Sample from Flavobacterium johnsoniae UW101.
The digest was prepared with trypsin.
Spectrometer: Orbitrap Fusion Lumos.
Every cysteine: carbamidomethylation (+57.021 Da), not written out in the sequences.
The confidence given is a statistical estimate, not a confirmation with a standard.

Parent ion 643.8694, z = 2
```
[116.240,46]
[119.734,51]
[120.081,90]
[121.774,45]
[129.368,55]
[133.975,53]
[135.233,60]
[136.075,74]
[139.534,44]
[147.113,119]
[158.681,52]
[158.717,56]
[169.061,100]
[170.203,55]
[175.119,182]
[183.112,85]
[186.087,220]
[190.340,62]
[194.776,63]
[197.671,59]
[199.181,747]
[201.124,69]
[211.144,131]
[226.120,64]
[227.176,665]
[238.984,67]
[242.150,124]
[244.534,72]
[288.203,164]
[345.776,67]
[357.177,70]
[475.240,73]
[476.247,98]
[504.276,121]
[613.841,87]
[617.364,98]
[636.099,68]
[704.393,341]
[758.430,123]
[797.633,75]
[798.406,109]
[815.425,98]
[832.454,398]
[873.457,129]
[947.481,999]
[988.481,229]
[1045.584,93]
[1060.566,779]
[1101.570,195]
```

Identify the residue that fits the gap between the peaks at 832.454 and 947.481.
The step is 115.027; aspartate (D) has residue mass 115.027 and matches it.

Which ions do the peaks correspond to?
175.119 y1 +R, 288.203 y2 +I, 504.276 y4 +SE, 617.364 y5 +L, 704.393 y6 +S, 832.454 y7 +Q, 947.481 y8 +D, 1060.566 y9 +I, 227.176 b2 +LL, 815.425 y7-NH3, 199.181 a2, 183.112 internal-SL-H2O, 201.124 internal-SL, 357.177 internal-IDQ

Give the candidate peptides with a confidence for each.
LLIDQSLSEIR (0.99)

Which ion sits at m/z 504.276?
The peak at m/z 504.276 belongs to y4, i.e. the last 4 residues (SEIR), charge 1+.